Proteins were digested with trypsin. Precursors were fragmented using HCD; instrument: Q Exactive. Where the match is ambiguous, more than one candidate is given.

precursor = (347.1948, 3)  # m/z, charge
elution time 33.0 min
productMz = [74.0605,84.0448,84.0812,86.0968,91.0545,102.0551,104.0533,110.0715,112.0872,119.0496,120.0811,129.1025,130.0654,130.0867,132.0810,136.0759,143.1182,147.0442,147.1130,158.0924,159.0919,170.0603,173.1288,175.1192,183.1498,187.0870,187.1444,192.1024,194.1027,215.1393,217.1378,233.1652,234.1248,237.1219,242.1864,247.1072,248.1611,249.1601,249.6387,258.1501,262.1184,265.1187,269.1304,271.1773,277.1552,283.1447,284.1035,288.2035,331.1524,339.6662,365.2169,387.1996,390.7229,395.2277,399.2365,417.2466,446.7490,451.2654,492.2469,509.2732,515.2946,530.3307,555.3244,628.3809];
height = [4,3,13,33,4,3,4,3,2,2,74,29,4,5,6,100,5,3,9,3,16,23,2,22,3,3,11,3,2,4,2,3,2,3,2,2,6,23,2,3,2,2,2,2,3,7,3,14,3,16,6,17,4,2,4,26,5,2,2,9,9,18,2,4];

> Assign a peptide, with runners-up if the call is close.
FYTLKPDR
Certainty: 0.99
Other candidates: none found

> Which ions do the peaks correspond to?
imm(T): 74.0605
imm(K-NH3): 84.0812
imm(L/I): 86.0968
imm(R-NH3): 112.0872
imm(F): 120.0811
imm(Y): 136.0759
y1-NH3: 158.0924
y1: 175.1192
internal-TL-CO: 187.1444
y3++: 194.1027
internal-TL: 215.1393
internal-YT-CO: 237.1219
internal-LK: 242.1864
internal-YT-H2O: 247.1072
y4-NH3++: 249.6387
y4++: 258.1501
internal-YT: 265.1187
a2: 283.1447
y6++: 365.2169
y3: 387.1996
y7++: 446.7490
y4: 515.2946
y5: 628.3809

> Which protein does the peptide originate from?
NmrA-like family domain-containing protein 1 (Nmral1, Q8K2T1), residues 273 to 280.